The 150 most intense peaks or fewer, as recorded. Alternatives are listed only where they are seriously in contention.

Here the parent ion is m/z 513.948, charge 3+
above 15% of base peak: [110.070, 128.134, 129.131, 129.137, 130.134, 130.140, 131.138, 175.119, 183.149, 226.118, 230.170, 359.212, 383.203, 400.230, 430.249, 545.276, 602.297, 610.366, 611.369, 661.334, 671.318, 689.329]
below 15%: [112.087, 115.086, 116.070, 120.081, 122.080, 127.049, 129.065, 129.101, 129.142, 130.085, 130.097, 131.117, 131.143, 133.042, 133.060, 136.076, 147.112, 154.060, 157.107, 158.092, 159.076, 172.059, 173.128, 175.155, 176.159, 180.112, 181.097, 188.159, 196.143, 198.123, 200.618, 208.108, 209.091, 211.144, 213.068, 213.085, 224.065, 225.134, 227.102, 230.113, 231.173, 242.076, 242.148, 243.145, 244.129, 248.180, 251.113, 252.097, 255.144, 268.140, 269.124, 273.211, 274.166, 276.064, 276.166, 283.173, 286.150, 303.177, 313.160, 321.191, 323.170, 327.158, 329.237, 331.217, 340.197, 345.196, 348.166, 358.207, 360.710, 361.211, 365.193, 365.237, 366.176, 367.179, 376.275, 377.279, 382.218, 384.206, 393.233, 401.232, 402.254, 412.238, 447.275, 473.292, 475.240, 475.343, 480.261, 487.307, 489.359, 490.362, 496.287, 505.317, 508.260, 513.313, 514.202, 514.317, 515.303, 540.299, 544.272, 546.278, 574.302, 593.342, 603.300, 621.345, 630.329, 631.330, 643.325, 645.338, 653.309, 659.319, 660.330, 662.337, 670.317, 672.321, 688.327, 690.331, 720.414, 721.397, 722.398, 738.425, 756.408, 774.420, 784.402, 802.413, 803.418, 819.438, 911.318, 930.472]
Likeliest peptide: [+229.1629]-EADGSLQPLPQR
Estimated confidence: 0.99
Other contenders: none found
Mods: a TMT 6/10/11-plex tag on the N-terminus
Formula: C63[13C]4H111N18[15N]O22
Intensity explained: 75%
Protein match: Alanine--tRNA ligase, mitochondrial (AARS2, Q5JTZ9)
Species: Homo sapiens
Neutral mass: 1538.822 Da
Marked peaks: 610.366: y_5, 689.329: b_5, 661.334: a_5, 545.276: b_3, 400.230: y_3, 671.318: b_5-H2O, 383.203: y_3-NH3, 602.297: b_4, 175.119: y_1, 230.170: cleaved tag, 131.138: tag reporter, 130.134: tag reporter, 129.131: tag reporter, 226.118: internal QP, 129.137: tag reporter, 130.140: tag reporter, 359.212: b_1, 128.134: tag reporter, 183.149: internal PL-CO, 430.249: b_2, 611.369: y_5 13C, 721.397: y_6-NH3, 774.420: a_6, 286.150: y_2-NH3, 690.331: b_5 13C, 331.217: a_1, 802.413: b_6, 662.337: a_5 13C, 211.144: internal PL, 158.092: y_1-NH3, 593.342: y_5-NH3, 672.321: b_5-H2O 13C, 402.254: a_2, 303.177: y_2, 198.123: internal QP-CO, 546.278: b_3 13C, 603.300: b_4 13C, 496.287: y_4-NH3, 401.232: y_3 13C, 384.206: y_3-NH3 13C, 112.087: imm(R-NH3), 231.173: cleaved tag 13C, 412.238: b_2-H2O, 784.402: b_6-H2O, 738.425: y_6, 382.218: y_3-H2O, 930.472: b_7, 722.398: y_6-NH3 13C, 131.143: tag reporter, 200.618: y_3^2+, 157.107: y_1-H2O, 129.142: tag reporter, 803.418: b_6 13C, 242.148: internal LQ, 574.302: a_4

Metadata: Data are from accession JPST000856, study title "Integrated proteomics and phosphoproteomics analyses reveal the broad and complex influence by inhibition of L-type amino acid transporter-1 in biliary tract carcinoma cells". Organism(s): Homo sapiens. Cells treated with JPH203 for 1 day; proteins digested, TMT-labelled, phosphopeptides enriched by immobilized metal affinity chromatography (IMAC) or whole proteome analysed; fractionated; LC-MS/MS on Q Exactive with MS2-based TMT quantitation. The sample: strain: KKU-100; material: biliary tract cancer cells; extract: whole proteome. Cleaved with trypsin. Run on Q Exactive.